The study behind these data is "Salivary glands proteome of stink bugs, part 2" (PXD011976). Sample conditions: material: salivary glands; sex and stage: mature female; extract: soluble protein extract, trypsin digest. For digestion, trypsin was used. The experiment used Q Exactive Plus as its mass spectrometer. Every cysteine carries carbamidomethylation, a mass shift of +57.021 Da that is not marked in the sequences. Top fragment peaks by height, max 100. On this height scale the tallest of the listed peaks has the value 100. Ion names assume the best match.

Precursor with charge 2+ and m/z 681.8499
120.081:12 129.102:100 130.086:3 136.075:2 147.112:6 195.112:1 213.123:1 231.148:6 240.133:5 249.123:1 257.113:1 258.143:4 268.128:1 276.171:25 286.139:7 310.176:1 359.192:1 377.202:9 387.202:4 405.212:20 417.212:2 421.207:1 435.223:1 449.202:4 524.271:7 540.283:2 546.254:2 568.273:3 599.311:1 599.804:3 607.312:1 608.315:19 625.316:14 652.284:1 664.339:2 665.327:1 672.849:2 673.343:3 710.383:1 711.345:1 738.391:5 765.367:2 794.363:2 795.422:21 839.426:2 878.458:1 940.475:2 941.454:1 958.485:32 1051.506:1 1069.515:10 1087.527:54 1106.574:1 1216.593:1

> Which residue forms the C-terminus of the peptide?
Lysine, i.e. K.

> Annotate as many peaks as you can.
147.112: y1 +K
377.202: y3 +TE
524.271: y4 +F
625.316: y5 +T
795.422: y7 +GI
958.485: y8 +Y
608.315: y10^2 +KE
276.171: b2 +FK
405.212: b3 +E
568.273: b4 +Y
839.426: b7 +GIT
1216.593: b10 +FTE
129.102: y1-H2O
130.086: y1-NH3
258.143: y2-H2O
359.192: y3-H2O
607.312: y5-H2O
940.475: y8-H2O
941.454: y8-NH3
599.311: y10-H2O^2
387.202: b3-H2O
540.283: a4
672.849: p-H2O^2
249.123: int. TF
421.207: int. KEY
435.223: int. YGIT
120.081: imm F
136.075: imm Y

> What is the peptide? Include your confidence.
- FKEYGITFTEK - firm